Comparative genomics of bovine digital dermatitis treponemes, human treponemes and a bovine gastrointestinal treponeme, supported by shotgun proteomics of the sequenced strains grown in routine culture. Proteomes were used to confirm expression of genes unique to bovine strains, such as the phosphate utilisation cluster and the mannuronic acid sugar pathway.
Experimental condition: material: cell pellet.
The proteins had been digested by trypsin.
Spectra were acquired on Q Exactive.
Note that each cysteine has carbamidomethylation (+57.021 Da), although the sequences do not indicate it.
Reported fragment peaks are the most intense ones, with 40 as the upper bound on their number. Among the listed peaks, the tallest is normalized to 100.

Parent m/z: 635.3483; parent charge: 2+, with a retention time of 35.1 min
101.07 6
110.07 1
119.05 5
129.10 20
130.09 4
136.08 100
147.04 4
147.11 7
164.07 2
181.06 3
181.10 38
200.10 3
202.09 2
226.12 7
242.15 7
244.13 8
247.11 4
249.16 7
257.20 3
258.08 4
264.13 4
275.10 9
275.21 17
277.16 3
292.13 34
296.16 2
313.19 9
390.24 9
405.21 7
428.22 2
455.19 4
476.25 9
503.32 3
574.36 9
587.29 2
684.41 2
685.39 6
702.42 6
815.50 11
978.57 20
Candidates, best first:
1. YQYLQAIDKK, almost certain, 99%
Modified residues: none
Molecular formula: C59H92N14O17
Matched intensity: 82%
Bonds covered: 8 of 9
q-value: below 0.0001
Order taken from the database: Y1-Q2
Marked peaks:
101.07 6 immonium Q
110.07 1 ?
119.05 5 ?
129.10 20 y1-18
130.09 4 y1-17
136.08 100 immonium Y
147.04 4 ?
147.11 7 y1
164.07 2 ?
181.06 3 ?
181.10 38 ?
200.10 3 int. QA
202.09 2 ?
226.12 7 ?
242.15 7 int. LQ
244.13 8 int. DK
247.11 4 ?
249.16 7 int. YL-28
257.20 3 y2-18
258.08 4 ?
264.13 4 a2
275.10 9 b2-17
275.21 17 y2
277.16 3 int. YL
292.13 34 b2
296.16 2 ?
313.19 9 int. LQA
390.24 9 y3
405.21 7 int. QYL
428.22 2 int. QAID
455.19 4 b3
476.25 9 int. YLQA
503.32 3 y4
574.36 9 y5
587.29 2 ?
684.41 2 y6-18
685.39 6 y6-17
702.42 6 y6
815.50 11 y7
978.57 20 y8